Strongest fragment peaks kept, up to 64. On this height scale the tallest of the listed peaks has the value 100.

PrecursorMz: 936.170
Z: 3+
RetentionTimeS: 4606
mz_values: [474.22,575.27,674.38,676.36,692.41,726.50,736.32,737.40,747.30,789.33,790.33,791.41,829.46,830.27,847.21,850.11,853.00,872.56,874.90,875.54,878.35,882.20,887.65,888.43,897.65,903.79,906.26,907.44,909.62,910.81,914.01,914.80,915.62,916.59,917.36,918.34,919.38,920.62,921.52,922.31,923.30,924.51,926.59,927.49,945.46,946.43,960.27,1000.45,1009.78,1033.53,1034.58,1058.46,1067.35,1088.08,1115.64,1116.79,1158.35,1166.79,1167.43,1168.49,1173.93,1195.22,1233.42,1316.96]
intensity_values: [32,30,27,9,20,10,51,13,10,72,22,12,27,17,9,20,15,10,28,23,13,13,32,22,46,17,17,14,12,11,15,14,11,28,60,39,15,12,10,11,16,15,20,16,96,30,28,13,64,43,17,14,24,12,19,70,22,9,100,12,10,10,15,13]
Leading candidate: LEVPDRPIIPFIEGDGIGVDVTPAMR
P(correct): 99%
Intensity explained: 52%; Bonds covered: 11 of 25; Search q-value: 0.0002; Neutral mass: 2805.488 Da; Order not shown by the fragments: L1-V3, P4-I9, P10-D15, P23-M25
Assigned peaks:
| m/z | ion |
|---|---|
| 474.22 | y4 |
| 575.27 | y5 |
| 674.38 | y6 |
| 789.33 | y7 |
| 790.33 | y7 13C |
| 874.90 | b16++ |
| 887.65 | y17++ |
| 888.43 | y8 |
| 945.46 | y9 |
| 946.43 | y9 13C |
| 960.27 | b18++ |
| 1000.45 | y19++ or b19-H2O++ |
| 1009.78 | b19++ |
| 1033.53 | b9 |
| 1034.58 | b9 13C |
| 1058.46 | y10 |
| 1067.35 | b20++ |
| 1115.64 | y11 |
| 1116.79 | b21++ |
| 1167.43 | b22++ |
| 1233.42 | y23++ |
| 1316.96 | b25++ |

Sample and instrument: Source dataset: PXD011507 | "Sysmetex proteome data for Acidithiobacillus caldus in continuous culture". Species of origin: Acidithiobacillus caldus. Reference proteome of the acidophilic sulfur-oxidising bacterium Acidithiobacillus caldus grown axenically in continuous culture, part of a biomining project studying planktonic and biofilm cells of single and mixed acidophile cultures on chalcopyrite. Conditions of this sample: strain: DSM 8584; genome: GCF_000175575.2; setting: axenic continuous culture, 38 °C; medium: Mackintosh basal salt medium with 5 mM potassium tetrathionate, pH 2.0. Digestion: trypsin. Precursors were fragmented using CID; instrument: LTQ Orbitrap Elite. MS2 resolution: low (0.5 m/z tolerance).